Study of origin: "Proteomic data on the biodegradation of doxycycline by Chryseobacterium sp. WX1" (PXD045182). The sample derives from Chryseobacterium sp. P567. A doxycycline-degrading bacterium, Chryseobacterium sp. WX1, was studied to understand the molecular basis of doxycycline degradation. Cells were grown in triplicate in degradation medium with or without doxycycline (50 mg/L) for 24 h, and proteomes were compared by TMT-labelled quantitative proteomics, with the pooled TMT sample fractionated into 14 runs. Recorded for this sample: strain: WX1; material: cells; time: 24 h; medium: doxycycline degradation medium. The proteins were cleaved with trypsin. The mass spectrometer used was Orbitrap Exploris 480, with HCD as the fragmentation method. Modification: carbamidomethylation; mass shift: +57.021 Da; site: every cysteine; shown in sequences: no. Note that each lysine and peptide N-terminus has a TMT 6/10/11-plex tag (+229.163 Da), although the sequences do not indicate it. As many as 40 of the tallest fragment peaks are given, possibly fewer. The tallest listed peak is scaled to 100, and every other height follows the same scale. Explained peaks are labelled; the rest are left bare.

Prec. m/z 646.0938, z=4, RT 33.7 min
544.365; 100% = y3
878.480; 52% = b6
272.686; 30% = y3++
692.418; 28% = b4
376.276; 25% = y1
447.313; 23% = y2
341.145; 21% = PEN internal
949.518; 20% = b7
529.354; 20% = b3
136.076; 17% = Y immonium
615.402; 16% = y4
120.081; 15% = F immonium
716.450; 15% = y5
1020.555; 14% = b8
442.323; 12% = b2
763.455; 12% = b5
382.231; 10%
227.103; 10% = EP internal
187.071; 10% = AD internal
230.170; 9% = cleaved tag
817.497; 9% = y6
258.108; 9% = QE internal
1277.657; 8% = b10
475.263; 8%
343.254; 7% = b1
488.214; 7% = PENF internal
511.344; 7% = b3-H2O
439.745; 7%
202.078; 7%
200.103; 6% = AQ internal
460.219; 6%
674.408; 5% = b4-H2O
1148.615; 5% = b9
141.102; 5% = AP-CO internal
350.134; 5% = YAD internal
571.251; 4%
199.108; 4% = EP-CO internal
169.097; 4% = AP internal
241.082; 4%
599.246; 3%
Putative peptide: IVSYADAAQEPENFTTAPAK [0.99]
Chemical formula: C110[13C]8H183N25[15N]2O37; Calculated mass: 2580.3477 Da; Intensity explained: 92%; Backbone bonds with an ion: 16 of 19; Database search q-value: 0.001; Neutral mass: 2580.346 Da